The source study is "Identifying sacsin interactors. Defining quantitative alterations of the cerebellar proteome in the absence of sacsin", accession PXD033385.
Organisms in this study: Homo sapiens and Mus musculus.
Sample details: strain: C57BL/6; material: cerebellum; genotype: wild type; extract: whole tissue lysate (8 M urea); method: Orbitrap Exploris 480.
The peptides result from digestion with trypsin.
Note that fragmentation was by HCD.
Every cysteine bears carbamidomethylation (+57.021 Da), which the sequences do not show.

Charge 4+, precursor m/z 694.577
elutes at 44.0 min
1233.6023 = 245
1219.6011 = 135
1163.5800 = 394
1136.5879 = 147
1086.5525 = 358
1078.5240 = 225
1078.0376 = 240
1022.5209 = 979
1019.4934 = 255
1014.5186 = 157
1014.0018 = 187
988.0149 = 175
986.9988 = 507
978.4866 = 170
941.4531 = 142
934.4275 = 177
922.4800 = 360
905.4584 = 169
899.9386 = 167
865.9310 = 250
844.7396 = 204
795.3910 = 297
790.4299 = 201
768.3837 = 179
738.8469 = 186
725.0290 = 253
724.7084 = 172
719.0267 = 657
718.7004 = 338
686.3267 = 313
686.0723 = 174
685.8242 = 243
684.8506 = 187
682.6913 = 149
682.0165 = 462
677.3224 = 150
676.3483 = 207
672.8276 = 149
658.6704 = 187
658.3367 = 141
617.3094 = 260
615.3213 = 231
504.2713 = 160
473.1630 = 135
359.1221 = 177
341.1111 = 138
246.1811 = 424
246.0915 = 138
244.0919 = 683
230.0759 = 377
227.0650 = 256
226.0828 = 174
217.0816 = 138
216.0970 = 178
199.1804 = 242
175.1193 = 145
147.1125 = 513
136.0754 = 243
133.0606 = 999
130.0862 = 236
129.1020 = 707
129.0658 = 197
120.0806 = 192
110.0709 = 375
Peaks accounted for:
147.1125	y1 +K
246.1811	y2 +V
504.2713	y4 +EE
790.4299	y7 +ASK
905.4584	y8 +D
1019.4934	y9 +N
865.9310	y15^2
922.4800	y16^2 +L
615.3213	y16^3
986.9988	y17^2 +E
658.3367	y17^3
1022.5209	y18^2 +A
682.0165	y18^3
1086.5525	y19^2 +Q
724.7084	y19^3
768.3837	y20^3 +M
844.7396	y22^3 +DN
244.0919	b2 +DQ
359.1221	b3 +D
473.1630	b4 +N
129.1020	y1-H2O
130.0862	y1-NH3
978.4866	y17-NH3^2
1014.0018	y18-NH3^2
1078.0376	y19-NH3^2
226.0828	b2-H2O
227.0650	b2-NH3
341.1111	b3-H2O
216.0970	a2
230.0759	internal-DN
246.0915	internal-NM
658.6704	y17^3 isotope
Possible peptides:
1. DQDNMQAELNRLQAENDASKEEVK (prob. 99%)
Mods: none; Elemental formula: C111H183N35O46S; Theoretical neutral mass: 2774.2777 Da; Intensity explained: 54%; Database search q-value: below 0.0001; Neutral mass: 2774.279 Da; Order taken from the database: D1-Q2, N10-E15, A18-K20